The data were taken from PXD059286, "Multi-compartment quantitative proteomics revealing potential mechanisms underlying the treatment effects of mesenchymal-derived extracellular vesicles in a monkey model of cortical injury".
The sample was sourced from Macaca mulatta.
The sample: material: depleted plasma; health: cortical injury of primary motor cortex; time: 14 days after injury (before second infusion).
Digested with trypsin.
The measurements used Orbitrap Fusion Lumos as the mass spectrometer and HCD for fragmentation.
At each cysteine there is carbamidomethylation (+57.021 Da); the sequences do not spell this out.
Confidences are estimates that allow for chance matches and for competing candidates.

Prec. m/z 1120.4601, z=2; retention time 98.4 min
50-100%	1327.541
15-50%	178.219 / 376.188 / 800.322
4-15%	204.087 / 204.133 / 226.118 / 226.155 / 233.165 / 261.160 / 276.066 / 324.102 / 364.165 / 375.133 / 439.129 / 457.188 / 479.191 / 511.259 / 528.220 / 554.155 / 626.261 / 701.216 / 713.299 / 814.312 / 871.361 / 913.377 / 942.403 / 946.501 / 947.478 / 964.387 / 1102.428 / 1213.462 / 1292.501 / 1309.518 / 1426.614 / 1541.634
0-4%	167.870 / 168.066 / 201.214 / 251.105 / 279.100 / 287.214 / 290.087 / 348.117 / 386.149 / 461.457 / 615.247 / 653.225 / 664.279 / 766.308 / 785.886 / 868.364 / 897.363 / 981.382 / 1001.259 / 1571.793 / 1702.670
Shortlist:
1) LFDYCDVPQCAASSFDCGK (0.99)
Mods: only the fixed ones
Elemental formula: C95H138N24O33S3
Mass error: +1.6 ppm
Intensity explained: 74%
Backbone bonds with an ion: 14 of 18
Protein: Plasminogen (PLG, P12545)
Order taken from the database: L1-F2, Y4-C5, P8-Q9, G18-K19
Annotated peaks: 204.13 (y2), 226.12 (internal PQ), 233.17 (a2), 251.11 (internal DY-CO), 261.16 (b2), 276.07 (internal CD), 279.10 (internal DY), 324.10 (internal YC), 364.17 (y3), 375.13 (internal CDV), 376.19 (b3), 386.15 (internal PQC), 439.13 (internal DYC), 457.19 (internal PQCA), 479.19 (y4), 528.22 (internal PQCAA), 554.16 (internal DYCD), 626.26 (y5), 664.28 (y12^2), 713.30 (y6), 800.32 (y7), 814.31 (b6), 871.36 (y8), 913.38 (b7), 942.40 (y9), 981.38 (y17-H2O^2), 1102.43 (y10), 1213.46 (y11-NH3), 1309.52 (y12-H2O), 1327.54 (y12), 1426.61 (y13), 1541.63 (y14)